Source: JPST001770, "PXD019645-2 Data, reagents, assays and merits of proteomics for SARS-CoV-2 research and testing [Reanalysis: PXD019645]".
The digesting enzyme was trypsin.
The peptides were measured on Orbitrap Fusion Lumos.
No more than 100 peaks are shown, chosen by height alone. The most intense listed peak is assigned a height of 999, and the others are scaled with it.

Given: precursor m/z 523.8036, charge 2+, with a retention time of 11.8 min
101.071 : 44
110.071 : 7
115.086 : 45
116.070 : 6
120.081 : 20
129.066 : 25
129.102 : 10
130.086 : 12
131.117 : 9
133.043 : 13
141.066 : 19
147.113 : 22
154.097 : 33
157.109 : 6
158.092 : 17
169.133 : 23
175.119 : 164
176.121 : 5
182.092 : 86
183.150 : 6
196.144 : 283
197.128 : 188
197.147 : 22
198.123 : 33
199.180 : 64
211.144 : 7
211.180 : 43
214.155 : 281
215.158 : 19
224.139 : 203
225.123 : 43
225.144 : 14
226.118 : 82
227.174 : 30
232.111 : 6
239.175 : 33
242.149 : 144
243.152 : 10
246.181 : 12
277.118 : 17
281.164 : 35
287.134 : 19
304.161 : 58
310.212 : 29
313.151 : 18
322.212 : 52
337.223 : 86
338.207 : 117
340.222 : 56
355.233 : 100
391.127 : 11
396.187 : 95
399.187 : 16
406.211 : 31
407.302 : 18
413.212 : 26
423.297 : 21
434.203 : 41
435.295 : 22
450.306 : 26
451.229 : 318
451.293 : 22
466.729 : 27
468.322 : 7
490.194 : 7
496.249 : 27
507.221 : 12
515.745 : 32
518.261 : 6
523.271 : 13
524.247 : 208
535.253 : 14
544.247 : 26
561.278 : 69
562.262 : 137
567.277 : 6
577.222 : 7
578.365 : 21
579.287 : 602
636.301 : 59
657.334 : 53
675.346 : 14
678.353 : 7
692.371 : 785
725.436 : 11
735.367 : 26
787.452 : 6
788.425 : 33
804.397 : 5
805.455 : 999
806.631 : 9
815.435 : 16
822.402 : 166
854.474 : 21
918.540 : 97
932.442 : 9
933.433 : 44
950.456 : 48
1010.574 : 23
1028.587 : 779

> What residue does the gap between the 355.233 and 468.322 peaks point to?
The residue matching the gap of 113.089 is leucine or isoleucine (L/I), residue mass 113.084.

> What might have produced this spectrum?
QLLLQFER (99%)

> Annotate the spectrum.
101.071 is a1; 120.081 is immonium F; 157.109 is y1-H2O; 158.092 is y1-NH3; 175.119 is y1; 176.121 is y1 isotope; 199.180 is int(LL-CO); 214.155 is a2; 215.158 is a2 isotope; 224.139 is b2-H2O; 225.123 is b2-NH3; 225.144 is b2-H2O isotope; 227.174 is int(LL); 242.149 is b2; 243.152 is b2 isotope; 277.118 is int(FE); 287.134 is y2-NH3; 304.161 is y2; 337.223 is b3-H2O; 338.207 is b3-NH3; 355.233 is b3; 434.203 is y3-NH3; 450.306 is b4-H2O; 451.229 is y3; 451.293 is b4-NH3; 468.322 is b4; 518.261 is int(LQFE); 561.278 is y4-H2O; 562.262 is y4-NH3; 578.365 is b5-H2O; 579.287 is y4; 675.346 is y5-NH3; 692.371 is y5; 725.436 is b6-H2O; 787.452 is y6-H2O; 788.425 is y6-NH3; 805.455 is y6; 854.474 is b7-H2O; 918.540 is y7